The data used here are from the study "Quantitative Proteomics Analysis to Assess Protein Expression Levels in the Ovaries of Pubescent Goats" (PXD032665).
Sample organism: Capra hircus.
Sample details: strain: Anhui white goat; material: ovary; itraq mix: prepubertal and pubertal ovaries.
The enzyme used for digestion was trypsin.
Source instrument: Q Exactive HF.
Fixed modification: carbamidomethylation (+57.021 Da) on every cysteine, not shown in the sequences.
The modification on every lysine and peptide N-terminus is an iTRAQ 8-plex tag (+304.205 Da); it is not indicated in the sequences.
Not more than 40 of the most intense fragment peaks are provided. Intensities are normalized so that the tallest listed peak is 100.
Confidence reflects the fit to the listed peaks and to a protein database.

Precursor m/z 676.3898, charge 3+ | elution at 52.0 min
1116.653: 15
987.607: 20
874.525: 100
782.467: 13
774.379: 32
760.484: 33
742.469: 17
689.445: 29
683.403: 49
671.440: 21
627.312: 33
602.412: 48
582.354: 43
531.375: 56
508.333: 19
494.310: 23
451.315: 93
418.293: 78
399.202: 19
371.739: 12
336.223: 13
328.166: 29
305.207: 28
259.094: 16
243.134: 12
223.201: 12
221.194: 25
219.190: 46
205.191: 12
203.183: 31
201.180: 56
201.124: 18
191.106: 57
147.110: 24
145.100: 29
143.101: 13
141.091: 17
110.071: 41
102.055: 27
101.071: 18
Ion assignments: y1 +K 451.32, y2 +M 582.35, y3 +T 683.40, y4 +V 782.47, b1 +L 418.29, b2 +L 531.38, b3 +A 602.41, b4 +S 689.45, b5 +A 760.48, b6 +N 874.53, b7 +L 987.61, b8 +E 1116.65, b4-H2O 671.44, b5-H2O 742.47, int(LE) 243.13, E immonium 102.06
Possible sequences:
* LLASANLEEVTMK (secure)
PTMs: only the fixed ones
Chemical formula: C75[13C]14H155N21[15N]2O27S
Mass error: -5.8 ppm
Bonds covered: 12 of 12
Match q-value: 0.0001
Source protein: Protein DEK (DEK, A0A452G972)
Species: Capra hircus
Residues whose order the peaks leave open: none